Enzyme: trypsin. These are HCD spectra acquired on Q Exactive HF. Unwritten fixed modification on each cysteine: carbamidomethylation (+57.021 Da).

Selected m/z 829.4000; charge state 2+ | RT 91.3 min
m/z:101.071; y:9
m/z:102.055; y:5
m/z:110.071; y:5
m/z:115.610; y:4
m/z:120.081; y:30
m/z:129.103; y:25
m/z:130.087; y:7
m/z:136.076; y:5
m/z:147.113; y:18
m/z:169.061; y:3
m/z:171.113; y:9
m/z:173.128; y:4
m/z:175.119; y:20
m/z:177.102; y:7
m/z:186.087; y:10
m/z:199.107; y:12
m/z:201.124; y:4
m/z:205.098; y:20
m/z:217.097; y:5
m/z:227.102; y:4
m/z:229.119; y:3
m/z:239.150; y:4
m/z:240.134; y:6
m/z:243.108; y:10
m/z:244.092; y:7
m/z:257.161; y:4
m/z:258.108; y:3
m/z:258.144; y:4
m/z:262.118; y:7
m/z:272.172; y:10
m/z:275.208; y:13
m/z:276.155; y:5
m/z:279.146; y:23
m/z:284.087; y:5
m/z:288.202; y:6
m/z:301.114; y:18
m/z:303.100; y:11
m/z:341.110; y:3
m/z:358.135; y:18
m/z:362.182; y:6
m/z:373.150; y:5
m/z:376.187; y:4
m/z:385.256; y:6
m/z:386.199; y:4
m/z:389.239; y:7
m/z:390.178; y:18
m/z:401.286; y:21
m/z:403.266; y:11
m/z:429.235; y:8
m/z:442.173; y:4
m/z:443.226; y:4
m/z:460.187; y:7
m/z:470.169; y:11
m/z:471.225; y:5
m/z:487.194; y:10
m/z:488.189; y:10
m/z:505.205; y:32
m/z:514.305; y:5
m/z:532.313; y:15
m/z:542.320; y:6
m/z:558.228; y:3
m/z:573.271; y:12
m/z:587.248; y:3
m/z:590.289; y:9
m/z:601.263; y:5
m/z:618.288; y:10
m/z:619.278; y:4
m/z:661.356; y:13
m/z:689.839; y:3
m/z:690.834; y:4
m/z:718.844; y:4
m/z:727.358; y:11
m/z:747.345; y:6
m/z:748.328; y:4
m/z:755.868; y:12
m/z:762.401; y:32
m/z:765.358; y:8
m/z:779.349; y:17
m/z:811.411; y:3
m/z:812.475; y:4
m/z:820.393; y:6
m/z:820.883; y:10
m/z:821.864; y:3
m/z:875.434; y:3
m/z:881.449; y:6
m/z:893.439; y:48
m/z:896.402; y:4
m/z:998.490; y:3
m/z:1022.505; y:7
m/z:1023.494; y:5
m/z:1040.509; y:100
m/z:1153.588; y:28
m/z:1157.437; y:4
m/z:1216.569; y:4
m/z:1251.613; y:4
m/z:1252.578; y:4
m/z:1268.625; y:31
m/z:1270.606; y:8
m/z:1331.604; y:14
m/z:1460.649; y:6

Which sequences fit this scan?
FGGQDIFMTEEQKK
Chance of being right: 99%

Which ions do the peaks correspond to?
1040.509 (y8) | 893.439 (y7) | 505.205 (b5) | 762.401 (y6) | 1268.625 (y10) | 120.081 (imm(F)) | 1153.588 (y9) | 129.103 (y1-H2O) | 205.098 (b2) | 147.113 (y1) | 390.178 (b4) | 358.135 (GGQD internal) | 301.114 (GQD internal) | 532.313 (y4) | 661.356 (y5) | 275.208 (y2) | 755.868 (y13++) | 727.358 (y12++) | 403.266 (y3) | 820.883 (precursor-NH3++) | 487.194 (b5-H2O) | 243.108 (GGQ internal) | 186.087 (GQ internal) | 618.288 (b6) | 101.071 (imm(Q)) | 765.358 (b7) | 244.092 (QD internal) | 1022.505 (y8-H2O) | 262.118 (b3) | 177.102 (a2) | 130.087 (y1-NH3) | 385.256 (y3-H2O) | 820.393 (precursor-H2O++) | 747.345 (b7-H2O) | 362.182 (a4) | 1023.494 (y8-NH3) | 601.263 (b6-NH3) | 102.055 (imm(E)) | 514.305 (y4-H2O) | 373.150 (b4-NH3) | 257.161 (QK internal) | 896.402 (b8) | 748.328 (b7-NH3) | 376.187 (DIF internal) | 201.124 (DI-CO internal) | 1251.613 (y10-NH3) | 718.844 (y12-NH3++) | 875.434 (y7-H2O) | 229.119 (DI internal) | 689.839 (y11-H2O++) | 258.108 (EQ internal)

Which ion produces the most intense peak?
Identity of m/z 1040.509: y8 - the last 8 residues (FMTEEQKK), charge 1+.